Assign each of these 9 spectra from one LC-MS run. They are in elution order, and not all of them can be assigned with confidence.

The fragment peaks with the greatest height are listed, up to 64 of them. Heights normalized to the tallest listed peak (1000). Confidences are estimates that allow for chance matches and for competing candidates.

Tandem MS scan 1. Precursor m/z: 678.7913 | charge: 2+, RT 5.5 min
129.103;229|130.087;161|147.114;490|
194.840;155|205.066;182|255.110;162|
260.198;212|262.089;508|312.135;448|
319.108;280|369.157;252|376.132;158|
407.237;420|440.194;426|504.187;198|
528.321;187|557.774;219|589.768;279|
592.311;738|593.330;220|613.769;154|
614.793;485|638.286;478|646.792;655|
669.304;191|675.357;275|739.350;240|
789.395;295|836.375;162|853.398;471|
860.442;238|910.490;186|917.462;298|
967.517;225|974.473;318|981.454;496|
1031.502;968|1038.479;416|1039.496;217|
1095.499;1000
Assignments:
147.114,y1
260.198,y2
739.350,y6
853.398,y7
981.454,y9
1038.479,y10
1095.499,y11
262.089,b3
319.108,b4
376.132,b5
504.187,b7
129.103,y1-H2O
130.087,y1-NH3
836.375,y7-NH3
255.110,b4-CH4SO
312.135,b5-CH4SO
369.157,b6-CH4SO
440.194,b7-CH4SO
646.792,prec-CH4SO^2
Best candidate: GGM[Oxidation]GGGANM[Dioxidation]GQMLK - uncertain, 55% or GGM[Oxidation]GGGANMGQM[Dioxidation]LK - outside chance, 30%

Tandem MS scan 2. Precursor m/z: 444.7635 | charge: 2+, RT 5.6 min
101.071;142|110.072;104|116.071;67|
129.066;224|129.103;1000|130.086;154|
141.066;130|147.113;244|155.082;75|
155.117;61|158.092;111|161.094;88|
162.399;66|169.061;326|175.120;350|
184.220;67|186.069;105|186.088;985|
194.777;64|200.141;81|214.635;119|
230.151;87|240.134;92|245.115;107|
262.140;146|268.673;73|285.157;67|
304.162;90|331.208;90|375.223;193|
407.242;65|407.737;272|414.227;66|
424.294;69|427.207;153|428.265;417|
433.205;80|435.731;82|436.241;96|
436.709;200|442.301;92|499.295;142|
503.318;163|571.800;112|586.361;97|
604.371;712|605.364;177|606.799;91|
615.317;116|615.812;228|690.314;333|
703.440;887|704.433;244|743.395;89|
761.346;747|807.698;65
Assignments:
147.113,y1
262.140,y2
375.223,y3
503.318,y4
604.371,y5
703.440,y6
186.088,b2
285.157,b3
129.103,y1-H2O
130.086,y1-NH3
245.115,y2-NH3
586.361,y5-H2O
407.242,y7-H2O^2
407.737,y7-NH3^2
169.061,b2-NH3
158.092,a2
436.241,prec-NH3^2
230.151,TK internal
442.301,VTKL internal
101.071,Q immonium
Best candidate: GQVTKLDK - secure, 99%

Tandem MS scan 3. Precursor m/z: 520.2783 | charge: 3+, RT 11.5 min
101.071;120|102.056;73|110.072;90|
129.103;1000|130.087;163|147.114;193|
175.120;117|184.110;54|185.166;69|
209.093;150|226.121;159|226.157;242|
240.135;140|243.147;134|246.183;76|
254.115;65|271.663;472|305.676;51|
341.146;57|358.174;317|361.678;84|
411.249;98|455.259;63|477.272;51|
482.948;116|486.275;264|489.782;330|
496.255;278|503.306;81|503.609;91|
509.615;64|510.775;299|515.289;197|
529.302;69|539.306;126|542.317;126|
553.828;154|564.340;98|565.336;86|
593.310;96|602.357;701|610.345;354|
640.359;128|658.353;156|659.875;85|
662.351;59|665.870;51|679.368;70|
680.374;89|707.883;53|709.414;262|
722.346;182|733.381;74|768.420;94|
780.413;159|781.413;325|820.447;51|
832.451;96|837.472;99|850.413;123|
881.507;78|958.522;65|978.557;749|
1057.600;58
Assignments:
175.120,y1
411.249,y3
539.306,y4
610.345,y5
305.676,y5^2
709.414,y6
837.472,y7
496.255,b4
593.310,b5
722.346,b6
361.678,b6^2
850.413,b7
820.447,y7-NH3
101.071,Q immonium
102.056,E immonium
110.072,H immonium
Best candidate: KH[Oxidation]VDPEQVAQHVR - favoured, 70%

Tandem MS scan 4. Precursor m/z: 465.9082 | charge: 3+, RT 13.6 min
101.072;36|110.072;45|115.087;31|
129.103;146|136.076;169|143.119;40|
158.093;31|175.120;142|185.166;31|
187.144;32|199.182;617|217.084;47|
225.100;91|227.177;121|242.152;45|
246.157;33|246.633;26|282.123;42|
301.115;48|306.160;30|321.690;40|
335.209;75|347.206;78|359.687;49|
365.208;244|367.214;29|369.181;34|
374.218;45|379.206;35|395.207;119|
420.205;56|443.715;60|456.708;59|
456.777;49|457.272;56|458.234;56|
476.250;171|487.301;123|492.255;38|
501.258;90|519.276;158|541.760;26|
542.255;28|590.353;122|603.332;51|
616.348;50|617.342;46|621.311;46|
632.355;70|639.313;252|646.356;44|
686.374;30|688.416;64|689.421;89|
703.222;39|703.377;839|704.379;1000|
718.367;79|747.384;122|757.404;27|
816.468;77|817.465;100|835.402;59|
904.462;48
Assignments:
175.120,y1
246.157,y2
347.206,y3
476.250,y4
639.313,y5
904.462,y8
501.258,y9^2
225.100,b2
282.123,b3
395.207,b4
492.255,b5
246.633,b5^2
757.404,b8
379.206,b8^2
158.093,y1-NH3
458.234,y4-H2O
621.311,y5-H2O
367.214,a4
110.072,H immonium
136.076,Y immonium
Best candidate: SHGLPPS[Dehydrated]VYETAR - probable, 85%

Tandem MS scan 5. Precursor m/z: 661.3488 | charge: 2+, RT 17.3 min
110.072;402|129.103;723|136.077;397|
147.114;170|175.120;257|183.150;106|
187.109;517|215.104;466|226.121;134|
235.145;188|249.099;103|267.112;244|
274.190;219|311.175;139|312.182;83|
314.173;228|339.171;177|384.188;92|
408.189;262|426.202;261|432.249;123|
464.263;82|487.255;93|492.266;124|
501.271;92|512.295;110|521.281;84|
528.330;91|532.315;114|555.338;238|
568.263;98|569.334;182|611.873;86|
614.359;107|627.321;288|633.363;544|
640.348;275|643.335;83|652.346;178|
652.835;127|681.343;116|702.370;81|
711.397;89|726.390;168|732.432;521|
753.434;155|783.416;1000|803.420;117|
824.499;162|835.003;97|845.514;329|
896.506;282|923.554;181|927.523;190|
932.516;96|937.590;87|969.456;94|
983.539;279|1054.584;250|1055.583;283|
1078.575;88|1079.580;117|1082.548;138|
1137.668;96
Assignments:
175.120,y1
312.182,y2
512.295,y4
627.321,y5
726.390,y6
783.416,y7
896.506,y8
983.539,y9
492.266,y9^2
1054.584,y10
339.171,b4
426.202,b5
408.189,b5-H2O
521.281,b6-H2O
311.175,a4
652.346,prec-H2O^2
652.835,prec-NH3^2
110.072,H immonium
1055.583,y10 iso1
Best candidate: [Glu->pyro-Glu]-EVGASLGVDSLHR - favoured, 70%

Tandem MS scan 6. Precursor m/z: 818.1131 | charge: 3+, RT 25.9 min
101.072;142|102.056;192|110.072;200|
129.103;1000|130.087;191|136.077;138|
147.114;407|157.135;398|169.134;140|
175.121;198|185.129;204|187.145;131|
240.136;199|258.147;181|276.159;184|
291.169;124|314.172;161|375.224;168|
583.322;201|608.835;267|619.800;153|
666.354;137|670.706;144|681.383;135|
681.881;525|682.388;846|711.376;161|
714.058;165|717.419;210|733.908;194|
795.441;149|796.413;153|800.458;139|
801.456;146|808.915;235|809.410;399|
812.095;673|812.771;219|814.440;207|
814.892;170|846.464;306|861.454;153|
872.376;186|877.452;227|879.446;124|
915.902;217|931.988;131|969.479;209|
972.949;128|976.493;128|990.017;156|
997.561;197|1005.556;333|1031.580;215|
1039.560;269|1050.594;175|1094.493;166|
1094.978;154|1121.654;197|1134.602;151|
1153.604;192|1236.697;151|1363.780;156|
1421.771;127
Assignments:
147.114,y1
276.159,y2
375.224,y3
717.419,y7
846.464,y8
1031.580,y10
608.835,y12^2
666.354,y13^2
1005.556,y19^2
1134.602,y21^2
185.129,b2
314.172,b3
1050.594,b9
1121.654,b10
1421.771,b13
711.376,b13^2
990.017,b19^2
1039.560,b20^2
1153.604,b22^2
129.103,y1-H2O
130.087,y1-NH3
258.147,y2-H2O
931.988,b18-NH3^2
157.135,a2
812.095,prec-H2O^3
101.072,Q immonium
102.056,E immonium
Best candidate: ALEEPLRQIAN[Deamidated]NAGKEGSVVVEK - probable, 90% or ALEEPLRQIANN[Deamidated]AGKEGSVVVEK - outside chance, 5%

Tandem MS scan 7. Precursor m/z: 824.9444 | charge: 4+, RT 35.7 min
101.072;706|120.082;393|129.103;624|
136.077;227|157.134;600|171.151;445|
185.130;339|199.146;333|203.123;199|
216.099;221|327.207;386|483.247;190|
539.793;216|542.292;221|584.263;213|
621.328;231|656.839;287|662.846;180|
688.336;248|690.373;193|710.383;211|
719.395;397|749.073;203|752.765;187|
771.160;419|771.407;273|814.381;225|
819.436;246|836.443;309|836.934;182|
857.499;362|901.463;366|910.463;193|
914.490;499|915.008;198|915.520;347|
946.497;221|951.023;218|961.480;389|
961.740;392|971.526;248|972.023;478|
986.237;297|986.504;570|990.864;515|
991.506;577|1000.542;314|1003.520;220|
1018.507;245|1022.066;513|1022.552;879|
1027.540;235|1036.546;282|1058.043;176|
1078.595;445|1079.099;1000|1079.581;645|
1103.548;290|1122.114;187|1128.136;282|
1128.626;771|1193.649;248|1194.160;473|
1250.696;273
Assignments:
857.499,y16^2
915.008,y17^2
972.023,y18^2
1022.552,y19^2
1079.099,y20^2
1128.626,y21^2
752.765,y21^3
1194.160,y22^2
1250.696,y23^2
990.864,y27^3
199.146,b2
327.207,b3
910.463,b8
1027.540,y10-NH3
171.151,a2
584.263,PEDEL internal
101.072,Q immonium
Best candidate: VVQPEDELMVITNDGLITRQ[Deamidated]EVAGISKQGR - uncertain, 40% or VVQPEDELMVITNDGLITRQEVAGISKQ[Deamidated]GR - outside chance, 35%

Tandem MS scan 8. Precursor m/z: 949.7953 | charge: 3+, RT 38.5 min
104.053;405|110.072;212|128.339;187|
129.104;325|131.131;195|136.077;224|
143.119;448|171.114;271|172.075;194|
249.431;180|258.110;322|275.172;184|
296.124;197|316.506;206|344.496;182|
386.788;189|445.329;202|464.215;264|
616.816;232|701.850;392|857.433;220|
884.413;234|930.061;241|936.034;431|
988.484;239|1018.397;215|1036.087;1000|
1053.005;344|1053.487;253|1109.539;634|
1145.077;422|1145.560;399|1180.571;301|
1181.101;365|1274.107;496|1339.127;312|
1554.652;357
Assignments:
275.172,y2
988.484,y17^2
1053.005,y18^2
1109.539,y19^2
1180.571,y21^2
1339.127,y24^2
171.114,b2
129.104,y1-H2O
143.119,a2
258.110,GEA internal
104.053,M immonium
136.077,Y immonium
Best candidate: AVMGEAALEYVRPN[Deamidated]MGGEDFSAYLQK - uncertain, 40% or AVMGEAALEYVRPNMGGEDFSAYLQ[Deamidated]K - outside chance, 10%

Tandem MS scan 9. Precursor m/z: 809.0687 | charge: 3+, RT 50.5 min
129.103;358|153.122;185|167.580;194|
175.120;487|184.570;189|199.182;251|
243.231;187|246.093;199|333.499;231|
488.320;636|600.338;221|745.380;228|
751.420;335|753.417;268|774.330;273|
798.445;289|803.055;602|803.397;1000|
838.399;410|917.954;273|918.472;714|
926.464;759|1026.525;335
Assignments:
175.120,y1
488.320,y4
926.464,y15^2
1026.525,y17^2
246.093,b2
838.399,b14^2
917.954,y15-NH3^2
803.055,prec-H2O^3
803.397,prec-NH3^3
Best candidate: MNQSLPPLEQLEEKFDSLLR and a calcium ion in place of two protons (+37.947 Da), position not fixed by the fragments - uncertain, 40%

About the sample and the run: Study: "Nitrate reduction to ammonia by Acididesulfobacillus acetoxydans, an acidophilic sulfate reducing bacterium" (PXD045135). The sample was obtained from Acididesulfobacillus acetoxydans. Sample details: strain: DSM 29876; material: cells; medium: anoxic basal medium with glycerol and yeast extract; time: mid-exponential phase; treatment: nitrate as electron acceptor (20 mM nitrate). Digestion enzyme: trypsin. The fragmentation method was HCD, and the measurements were made on Orbitrap Exploris 480.